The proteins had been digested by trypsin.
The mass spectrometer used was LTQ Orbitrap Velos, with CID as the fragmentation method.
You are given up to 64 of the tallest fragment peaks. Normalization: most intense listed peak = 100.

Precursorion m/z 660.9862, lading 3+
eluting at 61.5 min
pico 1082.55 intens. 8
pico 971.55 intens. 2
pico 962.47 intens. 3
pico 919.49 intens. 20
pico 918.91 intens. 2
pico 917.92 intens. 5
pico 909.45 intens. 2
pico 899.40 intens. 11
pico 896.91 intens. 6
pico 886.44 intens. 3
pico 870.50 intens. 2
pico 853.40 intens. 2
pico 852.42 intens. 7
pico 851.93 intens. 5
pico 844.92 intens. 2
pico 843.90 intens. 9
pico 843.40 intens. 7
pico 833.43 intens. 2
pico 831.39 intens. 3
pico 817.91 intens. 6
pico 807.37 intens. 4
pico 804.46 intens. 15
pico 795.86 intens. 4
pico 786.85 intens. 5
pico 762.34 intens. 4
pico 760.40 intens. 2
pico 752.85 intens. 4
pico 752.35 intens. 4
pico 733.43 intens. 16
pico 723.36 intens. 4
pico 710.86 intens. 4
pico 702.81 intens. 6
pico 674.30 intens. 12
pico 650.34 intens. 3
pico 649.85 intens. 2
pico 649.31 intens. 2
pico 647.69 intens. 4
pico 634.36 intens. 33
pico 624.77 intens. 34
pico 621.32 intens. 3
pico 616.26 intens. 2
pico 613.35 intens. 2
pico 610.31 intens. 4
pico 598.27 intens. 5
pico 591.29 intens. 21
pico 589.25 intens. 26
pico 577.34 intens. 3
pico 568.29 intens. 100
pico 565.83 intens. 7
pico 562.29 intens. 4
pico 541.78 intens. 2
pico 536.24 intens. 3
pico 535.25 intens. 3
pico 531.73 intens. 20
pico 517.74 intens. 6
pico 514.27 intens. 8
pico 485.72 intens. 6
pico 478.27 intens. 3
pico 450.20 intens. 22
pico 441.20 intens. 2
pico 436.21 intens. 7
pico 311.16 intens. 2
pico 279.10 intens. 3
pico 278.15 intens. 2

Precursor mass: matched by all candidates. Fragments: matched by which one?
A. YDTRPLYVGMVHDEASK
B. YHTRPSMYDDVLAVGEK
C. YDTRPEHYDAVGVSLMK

It's C: YDTRPEHYDAVGVSLMK.

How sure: near certain, 99%
Peak identities: [(278.15, "y2"), (279.10, "b2"), (441.20, "b7-H2O²⁺"), (450.20, "b7²⁺"), (478.27, "y4"), (531.73, "b8²⁺"), (536.24, "b4"), (541.78, "y10²⁺"), (568.29, "y15³⁺"), (577.34, "y5"), (589.25, "b9²⁺"), (610.31, "y11²⁺"), (624.77, "b10²⁺"), (634.36, "y6"), (674.30, "b11²⁺"), (702.81, "b12²⁺"), (723.36, "y13²⁺"), (733.43, "y7"), (752.35, "b13²⁺"), (752.85, "b13²⁺ 13C"), (762.34, "b6"), (786.85, "b14-H2O²⁺"), (795.86, "b14²⁺"), (804.46, "y8"), (843.40, "b15-H2O²⁺"), (843.90, "b15-NH3²⁺"), (851.93, "y15²⁺"), (899.40, "b7"), (909.45, "y16²⁺"), (917.92, "b16²⁺"), (919.49, "y9"), (1082.55, "y10")]